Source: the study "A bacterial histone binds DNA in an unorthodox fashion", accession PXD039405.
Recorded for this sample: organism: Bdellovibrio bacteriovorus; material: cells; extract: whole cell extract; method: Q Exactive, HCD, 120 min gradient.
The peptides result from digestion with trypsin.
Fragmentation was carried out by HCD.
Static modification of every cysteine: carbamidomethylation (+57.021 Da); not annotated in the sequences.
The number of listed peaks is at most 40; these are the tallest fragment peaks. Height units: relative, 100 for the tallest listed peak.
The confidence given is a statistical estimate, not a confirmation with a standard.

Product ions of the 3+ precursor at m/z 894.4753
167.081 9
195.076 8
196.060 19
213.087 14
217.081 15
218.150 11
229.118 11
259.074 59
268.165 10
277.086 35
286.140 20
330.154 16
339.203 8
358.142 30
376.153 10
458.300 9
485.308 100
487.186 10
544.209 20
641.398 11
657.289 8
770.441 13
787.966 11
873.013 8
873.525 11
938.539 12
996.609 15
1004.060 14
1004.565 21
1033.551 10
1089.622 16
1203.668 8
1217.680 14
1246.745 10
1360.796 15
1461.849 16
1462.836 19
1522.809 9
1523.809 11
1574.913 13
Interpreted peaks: [(213.087, "b2-64"), (218.150, "y2"), (229.118, "int VE"), (259.074, "b2-18"), (268.165, "int PGL"), (277.086, "b2"), (286.140, "int VEG"), (339.203, "int PGLA"), (358.142, "b3-18"), (376.153, "b3"), (485.308, "y5"), (487.186, "b4-18"), (544.209, "b5-18"), (641.398, "y7"), (657.289, "b6-18"), (770.441, "y8"), (787.966, "y16^2"), (873.013, "y18^2"), (938.539, "y19^2"), (996.609, "y10"), (1004.060, "y20^2"), (1004.565, "y20^2 M+1"), (1246.745, "y12"), (1360.796, "y14"), (1461.849, "y15"), (1574.913, "y16")]
Peptide candidates:
- EM(ox)VEGIMMGLLTGGHILLEGVPGLAK (99%)
Calculated mass: 2680.4002 Da
Precursor error: +1.4 ppm
Matched intensity: 74%
Backbone bonds with an ion: 14 of 25
Neutral mass: 2680.404 Da